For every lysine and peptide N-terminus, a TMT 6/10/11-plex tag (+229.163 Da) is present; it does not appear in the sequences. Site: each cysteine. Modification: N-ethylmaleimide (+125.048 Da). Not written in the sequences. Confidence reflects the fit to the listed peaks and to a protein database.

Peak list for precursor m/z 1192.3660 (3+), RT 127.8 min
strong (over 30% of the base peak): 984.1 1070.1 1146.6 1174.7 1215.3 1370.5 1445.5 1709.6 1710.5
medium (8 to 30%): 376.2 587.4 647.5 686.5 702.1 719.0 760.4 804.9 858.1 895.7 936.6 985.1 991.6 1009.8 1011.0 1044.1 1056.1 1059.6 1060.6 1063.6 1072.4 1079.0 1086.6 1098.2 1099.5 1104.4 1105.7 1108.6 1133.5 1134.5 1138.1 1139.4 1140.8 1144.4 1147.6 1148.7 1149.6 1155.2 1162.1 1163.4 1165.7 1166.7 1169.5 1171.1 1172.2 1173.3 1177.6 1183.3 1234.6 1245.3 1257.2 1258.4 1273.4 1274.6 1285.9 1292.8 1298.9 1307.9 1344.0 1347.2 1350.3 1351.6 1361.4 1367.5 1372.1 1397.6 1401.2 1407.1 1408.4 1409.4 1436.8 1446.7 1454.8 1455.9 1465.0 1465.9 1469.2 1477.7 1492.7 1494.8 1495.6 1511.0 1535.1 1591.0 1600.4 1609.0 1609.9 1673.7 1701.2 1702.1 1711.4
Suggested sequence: KVPILVAQEGDSLQQLNDSSVIISALK with a sodium ion in place of a proton (+21.982 Da) (unlocalised) [90%]
From protein: Prostaglandin E synthase 2 (Ptges2, Q8BWM0)
Protein positions: 146-172
Taxon: Mus musculus
Measured neutral mass: 3574.076 Da
Peaks accounted for: {"y1": 376.2, "b1": 587.4, "y4": 647.5, "b2": 686.5, "b9 2+": 719.0, "y5": 760.4, "b11 2+": 804.9, "y16 2+": 984.1, "b5-H2O": 991.6, "b5": 1009.8, "y8": 1059.6, "y18 2+": 1070.1, "b6": 1108.6, "y9 or b17 2+": 1146.6, "b18 2+": 1215.3, "b8": 1307.9, "y11": 1397.6, "b22 2+": 1408.4, "b9": 1436.8, "y25 2+": 1445.5, "b23 2+": 1465.0, "y26 2+": 1494.8, "y12": 1511.0, "b11-H2O": 1591.0, "b26 2+": 1600.4, "b11": 1609.0, "b11 M+1": 1609.9}

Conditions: The material is from Mus musculus. The study developed a mass spectrometric method to detect selenium incorporated into proteins in place of sulfur, focusing on thermogenic adipose tissue in mice. It examined facultative selenocysteine incorporation at cysteine sites such as UCP1 C253 and the effect of dietary selenium supplementation. The peptides come from proteins digested with trypsin. Fragmentation was carried out by CID, with LTQ Orbitrap Velos as the instrument. Fragment tolerance: 0.5 m/z.